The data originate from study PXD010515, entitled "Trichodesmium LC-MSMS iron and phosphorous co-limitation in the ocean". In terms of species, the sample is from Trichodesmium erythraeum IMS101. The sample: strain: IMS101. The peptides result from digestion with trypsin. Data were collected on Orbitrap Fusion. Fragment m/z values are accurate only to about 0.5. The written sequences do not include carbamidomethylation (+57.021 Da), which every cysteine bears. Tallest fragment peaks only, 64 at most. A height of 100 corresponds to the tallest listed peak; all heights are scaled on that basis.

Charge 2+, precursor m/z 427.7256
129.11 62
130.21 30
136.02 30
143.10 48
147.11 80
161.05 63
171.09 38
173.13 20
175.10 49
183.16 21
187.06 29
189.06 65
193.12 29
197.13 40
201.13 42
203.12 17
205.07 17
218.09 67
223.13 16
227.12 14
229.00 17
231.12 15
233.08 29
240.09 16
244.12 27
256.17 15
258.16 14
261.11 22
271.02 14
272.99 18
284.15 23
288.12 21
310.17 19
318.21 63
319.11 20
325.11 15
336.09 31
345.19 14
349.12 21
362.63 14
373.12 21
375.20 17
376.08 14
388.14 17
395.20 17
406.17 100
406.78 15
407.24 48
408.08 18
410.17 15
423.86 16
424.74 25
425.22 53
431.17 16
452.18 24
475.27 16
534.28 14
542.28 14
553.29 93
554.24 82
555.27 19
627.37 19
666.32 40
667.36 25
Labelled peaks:
y1-H2O: 129.11
y1: 147.11
a2: 161.05
b2-H2O: 171.09
b2: 189.06
y2: 218.09
b3-H2O: 284.15
y3: 349.12
y4: 406.17
b4-H2O: 431.17
y5: 553.29
y6: 666.32
Leading candidate: STLFGMAK
Reliability: 99%
Runners-up: none
Monoisotopic mass: 853.4368 Da; Mass error: -0.1 ppm; Matched intensity: 34%; Protein match: oligopeptidase A (Tery_4649, Q10VV5); Protein's organism: Trichodesmium erythraeum; Neutral mass: 853.437 Da